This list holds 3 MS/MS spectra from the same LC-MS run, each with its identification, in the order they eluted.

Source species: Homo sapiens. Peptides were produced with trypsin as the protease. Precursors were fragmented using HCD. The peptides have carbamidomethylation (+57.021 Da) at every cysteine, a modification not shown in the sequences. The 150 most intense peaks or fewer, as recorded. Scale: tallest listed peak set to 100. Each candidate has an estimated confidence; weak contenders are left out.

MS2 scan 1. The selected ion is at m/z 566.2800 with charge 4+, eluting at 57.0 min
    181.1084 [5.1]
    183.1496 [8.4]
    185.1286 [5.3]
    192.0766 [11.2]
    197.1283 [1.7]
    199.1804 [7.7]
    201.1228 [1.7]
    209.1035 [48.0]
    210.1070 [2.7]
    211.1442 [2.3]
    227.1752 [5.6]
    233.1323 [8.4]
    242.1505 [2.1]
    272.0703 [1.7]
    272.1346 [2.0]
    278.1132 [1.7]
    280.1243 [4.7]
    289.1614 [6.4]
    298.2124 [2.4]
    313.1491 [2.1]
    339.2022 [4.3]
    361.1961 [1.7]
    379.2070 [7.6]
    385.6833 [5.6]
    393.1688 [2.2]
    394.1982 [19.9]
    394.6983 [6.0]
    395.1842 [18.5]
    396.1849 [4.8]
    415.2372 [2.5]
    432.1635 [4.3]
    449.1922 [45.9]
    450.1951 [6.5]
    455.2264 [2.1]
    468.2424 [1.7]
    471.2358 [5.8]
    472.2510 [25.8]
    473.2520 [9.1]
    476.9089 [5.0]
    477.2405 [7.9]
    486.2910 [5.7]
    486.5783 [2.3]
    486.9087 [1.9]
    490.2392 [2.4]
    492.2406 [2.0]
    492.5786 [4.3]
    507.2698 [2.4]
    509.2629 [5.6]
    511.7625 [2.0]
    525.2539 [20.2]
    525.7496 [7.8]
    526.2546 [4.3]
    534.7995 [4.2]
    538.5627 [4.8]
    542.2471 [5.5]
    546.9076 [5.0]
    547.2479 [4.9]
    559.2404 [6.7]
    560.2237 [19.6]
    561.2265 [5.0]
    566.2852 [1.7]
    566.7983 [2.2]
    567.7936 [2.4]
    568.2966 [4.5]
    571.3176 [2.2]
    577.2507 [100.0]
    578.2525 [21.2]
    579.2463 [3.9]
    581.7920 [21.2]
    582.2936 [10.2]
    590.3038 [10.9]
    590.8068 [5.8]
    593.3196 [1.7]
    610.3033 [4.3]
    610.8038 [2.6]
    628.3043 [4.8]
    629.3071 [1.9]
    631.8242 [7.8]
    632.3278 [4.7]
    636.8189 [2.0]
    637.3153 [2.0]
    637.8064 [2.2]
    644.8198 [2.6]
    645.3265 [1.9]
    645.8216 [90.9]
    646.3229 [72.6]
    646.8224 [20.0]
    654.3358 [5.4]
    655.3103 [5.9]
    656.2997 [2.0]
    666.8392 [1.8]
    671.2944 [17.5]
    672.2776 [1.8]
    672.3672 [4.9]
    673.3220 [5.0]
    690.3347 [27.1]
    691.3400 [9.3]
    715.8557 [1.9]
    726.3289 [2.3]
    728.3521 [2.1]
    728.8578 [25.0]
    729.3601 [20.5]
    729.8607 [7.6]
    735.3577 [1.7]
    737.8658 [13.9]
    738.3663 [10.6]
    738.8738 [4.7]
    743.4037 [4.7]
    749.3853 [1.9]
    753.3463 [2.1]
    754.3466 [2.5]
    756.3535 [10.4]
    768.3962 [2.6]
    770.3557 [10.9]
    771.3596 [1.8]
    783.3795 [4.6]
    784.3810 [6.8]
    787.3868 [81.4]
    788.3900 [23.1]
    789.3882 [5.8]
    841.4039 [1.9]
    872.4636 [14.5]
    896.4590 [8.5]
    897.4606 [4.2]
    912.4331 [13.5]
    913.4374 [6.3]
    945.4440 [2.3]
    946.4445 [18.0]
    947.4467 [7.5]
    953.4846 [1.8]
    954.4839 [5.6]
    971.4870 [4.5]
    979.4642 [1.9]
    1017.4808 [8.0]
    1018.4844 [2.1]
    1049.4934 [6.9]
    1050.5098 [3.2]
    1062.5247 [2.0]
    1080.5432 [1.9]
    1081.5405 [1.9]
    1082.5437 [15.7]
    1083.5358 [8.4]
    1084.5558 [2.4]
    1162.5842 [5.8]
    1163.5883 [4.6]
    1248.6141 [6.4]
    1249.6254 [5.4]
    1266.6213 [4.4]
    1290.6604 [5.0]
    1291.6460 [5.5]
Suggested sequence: AHWFEIQHIQPSPLQCNR selected as M+1 90%
Cleavages seen: 14 of 17
Measured neutral mass: 2261.091 Da (M+1 peak)
Order not shown by the fragments: A1-H2, P11-S12, N17-R18
Labelled peaks: y2 (289.1614), y3 (449.1922), y4 (577.2507), y5 (690.3347), y6 (787.3868), y6^2 (394.1982), b2 (209.1035), b3 (395.1842), b4 (542.2471), b5 (671.2944), b6 (784.3810), b7 (912.4331), b8 (1049.4934), b8^2 (525.2539), b9 (1162.5842), b9^2 (581.7920), b10^2 (645.8216), b12^2 (737.8658), b12^3 (492.2406), y2-NH3 (272.1346), y3-NH3 (432.1635), y4-H2O (559.2404), y4-NH3 (560.2237), y6-NH3 (770.3557), y6-NH3^2 (385.6833), y8-H2O^2 (477.2405), b10-H2O^2 (636.8189), b12-H2O^2 (728.8578), a2 (181.1084), int. PL-CO (183.1496), int. PL (211.1442), int. IQ (242.1505), int. QPS (313.1491), int. IQP (339.2022), int. IQH (379.2070), int. QHIQ (507.2698), b2 13C (210.1070), y6^2 13C (394.6983), b3 13C (396.1849), y3 13C (450.1951), b12^3 13C (492.5786), y4-NH3 13C (561.2265), y4 13C (578.2525), b9^2 13C (582.2936), b10-H2O^2 13C (637.3153), b10^2 13C (646.3229), b10^2 13C2 (646.8224), y5 13C (691.3400), b12-H2O^2 13C (729.3601), b12-H2O^2 13C2 (729.8607), b12^2 13C (738.3663), b12^2 13C2 (738.8738), y6-NH3 13C (771.3596), y6 13C (788.3900), y6 13C2 (789.3882), b7 13C (913.4374), b9 13C (1163.5883)

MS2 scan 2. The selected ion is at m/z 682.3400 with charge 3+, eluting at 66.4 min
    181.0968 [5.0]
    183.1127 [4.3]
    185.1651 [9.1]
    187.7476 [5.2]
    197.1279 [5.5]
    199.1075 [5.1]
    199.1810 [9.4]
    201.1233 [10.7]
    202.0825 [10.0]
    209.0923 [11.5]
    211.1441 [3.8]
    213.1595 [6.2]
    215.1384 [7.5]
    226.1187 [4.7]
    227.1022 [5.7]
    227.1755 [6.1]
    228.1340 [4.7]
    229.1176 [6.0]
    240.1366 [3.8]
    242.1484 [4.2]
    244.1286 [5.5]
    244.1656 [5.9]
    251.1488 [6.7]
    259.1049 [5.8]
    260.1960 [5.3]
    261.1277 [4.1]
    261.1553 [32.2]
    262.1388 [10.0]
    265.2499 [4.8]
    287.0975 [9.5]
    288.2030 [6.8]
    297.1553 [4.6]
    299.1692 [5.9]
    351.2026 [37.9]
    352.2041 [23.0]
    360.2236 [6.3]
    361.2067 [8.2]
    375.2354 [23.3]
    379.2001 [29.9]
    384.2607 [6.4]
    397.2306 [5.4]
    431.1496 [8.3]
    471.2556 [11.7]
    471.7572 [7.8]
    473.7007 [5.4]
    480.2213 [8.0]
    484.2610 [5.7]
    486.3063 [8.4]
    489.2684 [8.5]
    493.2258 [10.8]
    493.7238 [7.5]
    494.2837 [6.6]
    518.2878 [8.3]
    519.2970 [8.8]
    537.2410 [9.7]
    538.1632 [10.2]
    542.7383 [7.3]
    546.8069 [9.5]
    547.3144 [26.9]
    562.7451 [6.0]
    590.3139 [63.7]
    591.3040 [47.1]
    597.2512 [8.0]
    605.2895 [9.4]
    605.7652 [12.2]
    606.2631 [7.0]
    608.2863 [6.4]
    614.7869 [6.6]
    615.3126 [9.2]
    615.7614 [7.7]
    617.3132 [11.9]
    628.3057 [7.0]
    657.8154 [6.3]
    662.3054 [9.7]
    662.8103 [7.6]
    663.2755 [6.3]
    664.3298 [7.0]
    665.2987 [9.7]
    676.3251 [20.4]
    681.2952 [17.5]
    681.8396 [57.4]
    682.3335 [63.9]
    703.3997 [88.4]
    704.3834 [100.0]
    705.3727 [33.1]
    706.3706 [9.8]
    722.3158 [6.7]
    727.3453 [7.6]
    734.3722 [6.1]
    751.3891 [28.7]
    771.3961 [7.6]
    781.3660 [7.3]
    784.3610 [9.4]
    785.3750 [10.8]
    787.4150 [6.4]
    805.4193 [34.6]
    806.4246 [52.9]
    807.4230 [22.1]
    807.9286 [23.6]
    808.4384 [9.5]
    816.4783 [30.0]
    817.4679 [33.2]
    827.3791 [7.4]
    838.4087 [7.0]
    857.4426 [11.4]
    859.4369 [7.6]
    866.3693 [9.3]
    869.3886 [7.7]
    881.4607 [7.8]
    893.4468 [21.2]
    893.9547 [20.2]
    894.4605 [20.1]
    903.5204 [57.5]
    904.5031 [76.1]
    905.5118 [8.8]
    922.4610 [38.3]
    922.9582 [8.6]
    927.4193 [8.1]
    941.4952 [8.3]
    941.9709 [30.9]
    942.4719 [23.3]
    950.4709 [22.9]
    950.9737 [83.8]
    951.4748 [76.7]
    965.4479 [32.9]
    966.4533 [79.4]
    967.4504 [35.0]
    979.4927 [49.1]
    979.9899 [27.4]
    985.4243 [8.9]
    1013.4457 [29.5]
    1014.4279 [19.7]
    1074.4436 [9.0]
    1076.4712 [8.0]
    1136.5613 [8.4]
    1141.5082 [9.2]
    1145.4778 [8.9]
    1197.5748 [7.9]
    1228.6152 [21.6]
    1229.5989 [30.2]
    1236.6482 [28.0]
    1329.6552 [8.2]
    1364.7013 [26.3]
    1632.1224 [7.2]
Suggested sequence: SGGGGDIHQGFQ(+0.98)SLLTEVNK 95%
Precursor mass error: +5.9 ppm
Cleavages seen: 17 of 19
Measured neutral mass: 2043.998 Da
Order not shown by the fragments: G5-D6, N19-K20
Labelled peaks: y2 (261.1553), y3 (360.2236), y4 (489.2684), y5 (590.3139), y6 (703.3997), y7 (816.4783), y8 (903.5204), y11 (1236.6482), y12 (1364.7013), y13^2 (751.3891), y17^2 (922.4610), y17^3 (615.3126), y18^2 (950.9737), y19^2 (979.4927), b3 (202.0825), b4 (259.1049), b6 (431.1496), b10 (866.3693), b11 (1013.4457), y2-NH3 (244.1286), y4-H2O (471.2556), y18-H2O^2 (941.9709), b8-H2O (663.2755), b12-H2O^2 (562.7451), precursor-H2O^3 (676.3251), precursor^3 (682.3335), int. GGGD (287.0975), y17^2 13C (922.9582), y18-H2O^2 13C (942.4719), y18^2 13C (951.4748), y19^2 13C (979.9899)

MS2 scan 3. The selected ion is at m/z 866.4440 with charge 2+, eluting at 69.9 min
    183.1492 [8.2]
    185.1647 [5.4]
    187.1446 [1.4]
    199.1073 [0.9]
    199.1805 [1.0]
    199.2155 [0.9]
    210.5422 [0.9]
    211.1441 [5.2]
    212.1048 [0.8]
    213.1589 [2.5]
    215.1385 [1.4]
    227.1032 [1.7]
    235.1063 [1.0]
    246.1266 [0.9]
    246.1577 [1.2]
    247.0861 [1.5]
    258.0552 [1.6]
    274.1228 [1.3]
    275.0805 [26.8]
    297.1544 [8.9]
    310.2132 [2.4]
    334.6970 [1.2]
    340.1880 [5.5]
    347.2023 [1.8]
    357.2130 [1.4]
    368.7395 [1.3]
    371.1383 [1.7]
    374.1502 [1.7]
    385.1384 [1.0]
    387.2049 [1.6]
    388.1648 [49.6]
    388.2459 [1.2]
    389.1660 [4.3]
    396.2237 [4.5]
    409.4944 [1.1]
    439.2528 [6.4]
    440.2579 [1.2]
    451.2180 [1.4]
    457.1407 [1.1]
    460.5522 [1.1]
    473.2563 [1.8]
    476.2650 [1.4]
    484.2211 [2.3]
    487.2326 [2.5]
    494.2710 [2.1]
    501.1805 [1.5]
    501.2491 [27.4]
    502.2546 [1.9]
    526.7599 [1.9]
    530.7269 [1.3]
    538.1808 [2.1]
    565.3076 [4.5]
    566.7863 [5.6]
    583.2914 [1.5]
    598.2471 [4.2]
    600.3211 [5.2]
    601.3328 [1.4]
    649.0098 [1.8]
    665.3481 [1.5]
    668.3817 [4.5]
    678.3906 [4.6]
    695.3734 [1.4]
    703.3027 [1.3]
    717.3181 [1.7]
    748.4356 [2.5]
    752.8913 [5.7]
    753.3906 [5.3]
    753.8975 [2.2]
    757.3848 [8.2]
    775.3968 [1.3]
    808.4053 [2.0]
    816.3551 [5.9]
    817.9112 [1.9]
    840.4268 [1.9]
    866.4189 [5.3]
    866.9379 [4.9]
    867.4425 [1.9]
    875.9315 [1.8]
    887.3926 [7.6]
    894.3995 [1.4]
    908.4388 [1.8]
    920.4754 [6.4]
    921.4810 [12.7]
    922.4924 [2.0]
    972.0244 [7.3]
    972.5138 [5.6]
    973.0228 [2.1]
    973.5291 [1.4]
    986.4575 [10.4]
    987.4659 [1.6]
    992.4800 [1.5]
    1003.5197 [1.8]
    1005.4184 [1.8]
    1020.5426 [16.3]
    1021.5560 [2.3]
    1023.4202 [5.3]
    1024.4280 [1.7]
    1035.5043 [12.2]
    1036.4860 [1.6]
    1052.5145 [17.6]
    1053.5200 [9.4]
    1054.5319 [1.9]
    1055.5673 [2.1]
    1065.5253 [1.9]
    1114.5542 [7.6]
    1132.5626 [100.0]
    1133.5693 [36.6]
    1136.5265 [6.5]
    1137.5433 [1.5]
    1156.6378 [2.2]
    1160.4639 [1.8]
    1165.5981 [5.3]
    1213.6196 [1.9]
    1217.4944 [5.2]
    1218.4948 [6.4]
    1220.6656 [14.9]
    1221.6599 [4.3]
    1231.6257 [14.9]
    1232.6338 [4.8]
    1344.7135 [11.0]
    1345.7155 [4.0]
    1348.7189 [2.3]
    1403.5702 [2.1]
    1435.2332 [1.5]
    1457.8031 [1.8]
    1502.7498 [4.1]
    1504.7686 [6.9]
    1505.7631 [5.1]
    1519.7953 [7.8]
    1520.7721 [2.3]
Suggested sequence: NCIIVPN(+0.98)GDNVFAAVK 90%
Precursor mass error: +4.2 ppm
Cleavages seen: 7 of 15
Measured neutral mass: 1730.873 Da
Order not shown by the fragments: N1-C2, G8-D9, N10-K16
Labelled peaks: y7 (748.4356), y9 (920.4754), y10 (1035.5043), y11 (1132.5626), y11^2 (566.7863), y12 (1231.6257), y13 (1344.7135), y14 (1457.8031), b2 (275.0805), b3 (388.1648), b4 (501.2491), b5 (600.3211), y11-H2O (1114.5542), y12-H2O (1213.6196), b2-NH3 (258.0552), b3-NH3 (371.1383), b4-NH3 (484.2211), b5-NH3 (583.2914), a2 (247.0861), a4 (473.2563), int. IV-CO (185.1647), int. IV (213.1589), int. CI-CO (246.1266), int. CI (274.1228), int. IVP (310.2132), int. PN(+0.98)GD (385.1384), int. CII (387.2049), int. PN(+0.98)GDNV (598.2471), b3 13C (389.1660), b4 13C (502.2546), y11 13C (1133.5693), y12 13C (1232.6338), y13 13C (1345.7155)